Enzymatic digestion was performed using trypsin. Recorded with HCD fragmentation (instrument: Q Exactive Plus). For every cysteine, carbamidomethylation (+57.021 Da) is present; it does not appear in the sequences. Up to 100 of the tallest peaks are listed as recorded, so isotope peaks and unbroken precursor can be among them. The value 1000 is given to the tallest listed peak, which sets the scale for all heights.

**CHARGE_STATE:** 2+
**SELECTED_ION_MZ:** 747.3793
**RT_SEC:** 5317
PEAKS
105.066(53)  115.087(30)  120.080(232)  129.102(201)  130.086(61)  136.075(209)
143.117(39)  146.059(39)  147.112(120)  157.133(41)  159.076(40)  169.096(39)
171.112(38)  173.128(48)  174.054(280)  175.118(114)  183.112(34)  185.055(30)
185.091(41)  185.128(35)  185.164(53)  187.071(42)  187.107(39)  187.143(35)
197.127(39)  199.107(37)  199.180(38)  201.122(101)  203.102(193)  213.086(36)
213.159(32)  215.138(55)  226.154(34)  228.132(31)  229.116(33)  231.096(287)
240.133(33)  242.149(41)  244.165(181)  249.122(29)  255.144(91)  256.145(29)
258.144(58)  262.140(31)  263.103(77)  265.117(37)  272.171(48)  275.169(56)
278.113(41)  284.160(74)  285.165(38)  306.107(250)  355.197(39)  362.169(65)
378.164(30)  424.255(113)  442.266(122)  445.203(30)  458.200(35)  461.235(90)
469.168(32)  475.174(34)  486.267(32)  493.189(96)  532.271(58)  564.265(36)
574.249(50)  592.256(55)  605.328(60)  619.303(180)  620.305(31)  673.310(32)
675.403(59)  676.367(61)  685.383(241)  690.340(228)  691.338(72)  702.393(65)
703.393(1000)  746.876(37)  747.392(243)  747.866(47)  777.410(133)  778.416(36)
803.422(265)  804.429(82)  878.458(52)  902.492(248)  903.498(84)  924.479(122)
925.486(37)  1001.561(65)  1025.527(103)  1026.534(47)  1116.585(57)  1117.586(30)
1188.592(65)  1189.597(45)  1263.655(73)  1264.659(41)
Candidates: no confident match